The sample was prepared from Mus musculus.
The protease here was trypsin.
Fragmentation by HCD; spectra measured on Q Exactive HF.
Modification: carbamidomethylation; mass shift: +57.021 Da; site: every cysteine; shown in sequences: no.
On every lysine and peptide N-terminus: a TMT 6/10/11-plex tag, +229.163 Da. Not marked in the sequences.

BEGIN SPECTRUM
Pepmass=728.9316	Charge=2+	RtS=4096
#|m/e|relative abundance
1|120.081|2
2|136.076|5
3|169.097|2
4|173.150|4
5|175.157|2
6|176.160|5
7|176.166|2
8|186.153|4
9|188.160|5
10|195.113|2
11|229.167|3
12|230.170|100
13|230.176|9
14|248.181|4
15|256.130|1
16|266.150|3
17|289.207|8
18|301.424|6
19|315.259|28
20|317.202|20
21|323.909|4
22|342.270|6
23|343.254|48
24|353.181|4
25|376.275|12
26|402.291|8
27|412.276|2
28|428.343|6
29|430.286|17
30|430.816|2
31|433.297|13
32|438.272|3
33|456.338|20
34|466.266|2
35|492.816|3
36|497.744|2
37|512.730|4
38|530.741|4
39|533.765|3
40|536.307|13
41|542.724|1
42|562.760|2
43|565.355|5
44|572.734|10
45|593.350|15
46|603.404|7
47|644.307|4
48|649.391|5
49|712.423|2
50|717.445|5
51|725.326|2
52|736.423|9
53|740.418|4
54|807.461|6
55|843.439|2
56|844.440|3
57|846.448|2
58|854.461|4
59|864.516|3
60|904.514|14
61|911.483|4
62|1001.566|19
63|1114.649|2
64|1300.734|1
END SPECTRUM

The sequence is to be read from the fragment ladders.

Precursor record: m/z 728.9316 | charge 2+ | neutral mass 1455.849 Da.

Beginning at water plus a proton (19.018), read the y ions from the C-terminus:
y1 376.275: +357.257 = K(+229.16)
y2 433.297: +57.022 = G
y4 603.404: +170.107 = tentatively A + V, or G + L/I, order unknown
y5 717.445: +114.041 = N
y6 864.516: +147.071 = F
Step from the final y ion to the whole peptide (MH+): 592.34 = a gap, left open

b fragments, read from the N-terminus, starting with one proton (1.007):
b1 317.202: +316.195 = S with the terminal +229.16
b2 430.286: +113.084 = L/I
b3 593.350: +163.064 = Y
b4 740.418: +147.068 = F
b5 854.461: +114.043 = N
b6 911.483: +57.022 = G
Spacing between the final b ion and MH+ minus water: 527.36 = a gap, left open

Across the two ladders, b 911.483 to the complement of y 433.297: 113.08 = L/I

With a calculated mass of 1455.849 Da, SLYFNGLGK is the matched peptide. The steps do not tell L from I, so the letters chosen there are not shown by the ladders.

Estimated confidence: secure, 99%
Ion assignments:
ion	m/z
immonium F	120.081
immonium Y	136.076
cleaved tag	230.170
a1	289.207
b1	317.202
y1	376.275
a2	402.291
b2-H2O	412.276
b2	430.286
y2	433.297
a3	565.355
b3	593.350
y4	603.404
a4	712.423
y5	717.445
b4	740.418
b5	854.461
y6	864.516
b6	911.483
Apparently also in the isolation window: ILPPASLCK/2 at m/z 728.96, with b2 456.338, y2 536.307, y3 649.391, y4 736.423, y5 807.461, y6 904.514, y7 1001.566, y8 1114.649